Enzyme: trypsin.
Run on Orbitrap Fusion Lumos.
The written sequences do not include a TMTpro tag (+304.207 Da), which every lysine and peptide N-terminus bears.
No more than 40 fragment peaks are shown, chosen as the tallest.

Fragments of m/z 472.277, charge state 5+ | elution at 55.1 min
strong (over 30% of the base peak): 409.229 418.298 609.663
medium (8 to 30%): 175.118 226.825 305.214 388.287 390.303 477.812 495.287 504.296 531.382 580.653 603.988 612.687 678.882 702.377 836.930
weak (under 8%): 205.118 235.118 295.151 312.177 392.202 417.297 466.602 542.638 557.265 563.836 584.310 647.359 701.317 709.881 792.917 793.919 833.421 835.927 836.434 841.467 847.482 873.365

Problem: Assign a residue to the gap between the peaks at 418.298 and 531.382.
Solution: The residue matching the gap of 113.084 is leucine or isoleucine (L/I), residue mass 113.084.

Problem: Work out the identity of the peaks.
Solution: {"y1": 175.12, "y2": 312.18, "y3": 409.23, "y3^2": 205.12, "y5^2": 477.81, "y7^2": 563.84, "y9^3": 466.60, "y10^3": 504.30, "y11^3": 542.64, "y12^3": 580.65, "y13^3": 609.66, "y14^3": 647.36, "b1": 418.30, "b2": 531.38, "b5": 847.48, "b10^2": 702.38, "b11^3": 612.69, "y2-NH3": 295.15, "y3-NH3": 392.20, "a1": 390.30, "PH internal": 235.12, "cleaved tag": 305.21}

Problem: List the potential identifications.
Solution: LISNDLRDGDKLPHR
Match confidence: 99%

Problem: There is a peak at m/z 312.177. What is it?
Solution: Ion y2 is the peak at m/z 312.177: the last 2 residues (HR), charge 1+.

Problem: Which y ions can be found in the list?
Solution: y1, y2, y3, y5, y7, y9, y10, y11, y12, y13 and y14.